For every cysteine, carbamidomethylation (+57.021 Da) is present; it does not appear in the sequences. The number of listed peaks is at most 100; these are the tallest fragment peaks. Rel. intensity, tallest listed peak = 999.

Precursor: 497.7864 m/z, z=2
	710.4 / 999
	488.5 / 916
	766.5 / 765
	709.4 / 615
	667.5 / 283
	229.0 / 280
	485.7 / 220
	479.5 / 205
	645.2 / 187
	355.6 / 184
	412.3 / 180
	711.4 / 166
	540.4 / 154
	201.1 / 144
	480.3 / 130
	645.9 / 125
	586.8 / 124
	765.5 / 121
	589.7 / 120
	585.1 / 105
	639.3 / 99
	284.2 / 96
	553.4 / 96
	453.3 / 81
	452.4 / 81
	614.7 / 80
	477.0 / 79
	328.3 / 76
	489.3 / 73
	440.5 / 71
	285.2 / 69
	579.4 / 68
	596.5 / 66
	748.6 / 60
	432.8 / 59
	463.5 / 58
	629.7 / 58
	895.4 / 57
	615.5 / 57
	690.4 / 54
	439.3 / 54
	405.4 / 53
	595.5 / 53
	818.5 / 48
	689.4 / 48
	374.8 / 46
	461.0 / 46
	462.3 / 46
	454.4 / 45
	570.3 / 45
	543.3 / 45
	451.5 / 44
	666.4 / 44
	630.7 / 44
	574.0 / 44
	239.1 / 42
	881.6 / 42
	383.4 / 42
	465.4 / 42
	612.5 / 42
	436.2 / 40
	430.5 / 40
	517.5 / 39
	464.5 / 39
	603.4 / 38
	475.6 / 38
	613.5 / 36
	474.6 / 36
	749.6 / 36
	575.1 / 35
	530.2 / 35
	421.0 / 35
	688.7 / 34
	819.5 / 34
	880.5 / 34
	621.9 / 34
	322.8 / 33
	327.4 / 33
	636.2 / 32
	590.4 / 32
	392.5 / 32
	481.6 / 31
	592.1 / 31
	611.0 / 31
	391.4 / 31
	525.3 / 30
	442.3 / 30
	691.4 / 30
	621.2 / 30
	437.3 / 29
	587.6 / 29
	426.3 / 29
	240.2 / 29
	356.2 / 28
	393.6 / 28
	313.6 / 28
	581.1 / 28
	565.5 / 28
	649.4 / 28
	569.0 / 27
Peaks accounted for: y4 = 452.4 | y5 = 553.4 | y6 = 667.5 | y7 = 766.5 | b3 = 328.3 | b4 = 442.3 | b5 = 543.3 | y6-H2O = 649.4 | b5-H2O = 525.3 | a2 = 201.1 | precursor-H2O^2 = 488.5
Proposed peptide: VEVNTPLSK(+8), 99%
Chemical formula: C37[13C]6H75N9[15N]2O15 | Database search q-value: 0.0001 | Protein match: Valine--tRNA ligase (valS, A6QHJ8) | Taxon: Staphylococcus aureus | Observed mass: 993.558 Da | Residues the ladder does not order: V1-E2, P6-K9

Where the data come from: The sample was obtained from Staphylococcus aureus subsp. aureus str. Newman. The protein sample was treated with trypsin for digestion. Fragmented by CID. Fragment tolerance: 0.5 m/z.